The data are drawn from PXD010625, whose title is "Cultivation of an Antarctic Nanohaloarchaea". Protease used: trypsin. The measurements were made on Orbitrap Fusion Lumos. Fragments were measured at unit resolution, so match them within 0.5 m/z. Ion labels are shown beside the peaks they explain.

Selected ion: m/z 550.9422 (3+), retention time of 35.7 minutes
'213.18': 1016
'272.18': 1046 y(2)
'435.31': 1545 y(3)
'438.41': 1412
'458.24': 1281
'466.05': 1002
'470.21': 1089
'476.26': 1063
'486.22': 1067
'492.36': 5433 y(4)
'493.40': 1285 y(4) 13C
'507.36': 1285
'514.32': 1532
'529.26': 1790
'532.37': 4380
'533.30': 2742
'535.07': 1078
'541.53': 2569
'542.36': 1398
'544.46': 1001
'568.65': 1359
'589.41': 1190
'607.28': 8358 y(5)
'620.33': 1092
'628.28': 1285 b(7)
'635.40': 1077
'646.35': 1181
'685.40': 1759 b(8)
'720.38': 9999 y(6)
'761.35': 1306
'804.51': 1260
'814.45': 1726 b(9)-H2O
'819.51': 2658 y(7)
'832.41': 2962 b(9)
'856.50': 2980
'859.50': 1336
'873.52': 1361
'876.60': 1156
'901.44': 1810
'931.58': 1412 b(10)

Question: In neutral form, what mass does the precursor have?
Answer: 1649.805 Da, which is the difference m/z − 1.00728 multiplied by 3.

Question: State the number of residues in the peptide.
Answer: The peptide has 16 residues.

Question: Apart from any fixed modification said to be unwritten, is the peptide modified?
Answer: No modifications to list.

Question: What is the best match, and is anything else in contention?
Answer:
* AALADADGFVLDGYPR, firm, 99%

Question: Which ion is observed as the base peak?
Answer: m/z 720.38 is identified as y(6), representing the last 6 residues (LDGYPR), charge 1+.